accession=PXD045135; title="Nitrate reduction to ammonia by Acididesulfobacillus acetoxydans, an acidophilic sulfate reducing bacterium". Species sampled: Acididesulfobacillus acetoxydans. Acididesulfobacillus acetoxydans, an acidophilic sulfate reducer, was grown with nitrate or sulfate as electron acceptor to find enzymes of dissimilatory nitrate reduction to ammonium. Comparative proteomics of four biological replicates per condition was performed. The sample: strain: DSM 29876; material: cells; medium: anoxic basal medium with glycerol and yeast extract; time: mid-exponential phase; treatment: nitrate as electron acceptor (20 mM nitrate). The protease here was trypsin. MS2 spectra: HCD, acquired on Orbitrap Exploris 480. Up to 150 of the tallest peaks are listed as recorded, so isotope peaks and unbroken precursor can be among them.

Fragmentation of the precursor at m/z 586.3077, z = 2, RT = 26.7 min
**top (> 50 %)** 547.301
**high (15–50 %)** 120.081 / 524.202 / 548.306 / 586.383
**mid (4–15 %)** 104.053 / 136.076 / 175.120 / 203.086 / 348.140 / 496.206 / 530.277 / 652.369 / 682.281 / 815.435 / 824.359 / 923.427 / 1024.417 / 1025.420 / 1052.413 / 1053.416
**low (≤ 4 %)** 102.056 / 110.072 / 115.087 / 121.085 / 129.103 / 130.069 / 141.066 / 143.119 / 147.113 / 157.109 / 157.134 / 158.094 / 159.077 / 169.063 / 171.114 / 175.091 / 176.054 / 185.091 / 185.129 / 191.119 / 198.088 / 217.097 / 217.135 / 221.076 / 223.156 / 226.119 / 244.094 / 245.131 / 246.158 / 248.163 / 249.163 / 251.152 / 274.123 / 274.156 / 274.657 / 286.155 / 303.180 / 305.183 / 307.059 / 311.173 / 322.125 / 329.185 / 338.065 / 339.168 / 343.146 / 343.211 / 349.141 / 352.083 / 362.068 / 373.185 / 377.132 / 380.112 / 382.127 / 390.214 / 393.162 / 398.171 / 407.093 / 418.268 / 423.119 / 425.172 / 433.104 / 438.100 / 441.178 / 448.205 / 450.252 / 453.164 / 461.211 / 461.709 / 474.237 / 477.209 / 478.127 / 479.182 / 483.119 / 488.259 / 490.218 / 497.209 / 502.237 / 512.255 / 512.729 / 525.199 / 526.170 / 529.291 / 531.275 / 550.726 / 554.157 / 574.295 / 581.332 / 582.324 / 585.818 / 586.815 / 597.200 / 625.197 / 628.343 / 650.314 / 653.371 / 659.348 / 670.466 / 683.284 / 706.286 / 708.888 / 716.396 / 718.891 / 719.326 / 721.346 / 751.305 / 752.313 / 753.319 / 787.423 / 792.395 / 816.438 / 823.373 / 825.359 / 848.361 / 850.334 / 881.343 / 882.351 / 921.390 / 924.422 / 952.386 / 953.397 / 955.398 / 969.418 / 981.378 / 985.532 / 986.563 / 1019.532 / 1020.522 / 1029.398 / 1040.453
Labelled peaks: 147.113 y1, 248.163 y2, 305.183 y3, 418.268 y4, 581.332 y5, 652.369 y6, 815.435 y7, 985.532 y9, 244.094 b3, 129.103 y1-H2O, 169.063 b2-H2O, 339.168 b4-H2O, 502.237 b5-H2O, 102.056 a1, 159.077 a2, 136.076 Y immonium, 653.371 y6 13C, 816.438 y7 13C
Putative peptide: EGGLYAYLGTK
Confidence: 0.90
Mods: none; Elemental formula: C54H82N12O17; Monoisotopic mass: 1170.5921 Da; Matched intensity: 11%; Cleavages seen: 9 of 10; Protein match: Probable butyrate kinase (buk, A0A8S0WVZ8); Protein's organism: Acididesulfobacillus acetoxydans; Precursor neutral mass: 1170.601 Da; Stretches of unproven order: E1-G2